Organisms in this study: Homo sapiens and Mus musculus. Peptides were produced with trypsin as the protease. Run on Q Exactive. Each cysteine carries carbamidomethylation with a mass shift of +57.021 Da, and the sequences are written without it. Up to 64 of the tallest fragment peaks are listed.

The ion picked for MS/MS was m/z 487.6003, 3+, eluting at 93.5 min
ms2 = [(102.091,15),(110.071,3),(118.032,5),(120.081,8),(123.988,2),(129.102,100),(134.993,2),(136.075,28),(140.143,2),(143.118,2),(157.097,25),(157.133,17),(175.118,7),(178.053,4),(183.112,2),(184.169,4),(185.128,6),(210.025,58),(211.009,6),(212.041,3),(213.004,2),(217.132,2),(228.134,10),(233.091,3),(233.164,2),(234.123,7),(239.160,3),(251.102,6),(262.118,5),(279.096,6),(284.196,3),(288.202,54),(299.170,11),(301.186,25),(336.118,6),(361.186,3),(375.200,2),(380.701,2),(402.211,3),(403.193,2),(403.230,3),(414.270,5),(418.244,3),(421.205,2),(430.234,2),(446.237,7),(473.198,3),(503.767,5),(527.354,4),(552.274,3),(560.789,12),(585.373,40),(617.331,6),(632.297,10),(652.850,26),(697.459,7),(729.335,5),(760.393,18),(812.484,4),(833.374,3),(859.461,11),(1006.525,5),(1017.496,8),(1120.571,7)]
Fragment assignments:
  175.118 y1
  288.202 y2
  403.230 y3
  632.297 y5
  760.393 y6
  380.701 y6 2+
  859.461 y7
  430.234 y7 2+
  1006.525 y8
  503.767 y8 2+
  1120.571 y9
  560.789 y9 2+
  617.331 y10 2+
  652.850 y11 2+
  157.097 b2
  228.134 b3
  552.274 y9-NH3 2+
  129.102 a2
  157.133 internal AI-CO
  185.128 internal AI
  234.123 internal NF-CO
  262.118 internal NF
  284.196 internal VAI
  299.170 internal AIN
  361.186 internal NFV
  375.200 internal INF
  446.237 internal AINF
  473.198 internal KNDD
  120.081 F immonium
What it could be:
  GVAINFVKNDDIR (secure, 99%)
PTMs: none | Chemical formula: C64H105N19O20 | Matched intensity: 58% | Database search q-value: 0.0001 | Observed mass: 1459.779 Da | Order not shown by the fragments: G1-V2, N9-D10
Likely also present: YDGIILPGK, 2+, precursor 488.28. Ions: b2 279.096, y3 301.186, b3 336.118, y4 414.270, y5 527.354, y7 697.459, y8 812.484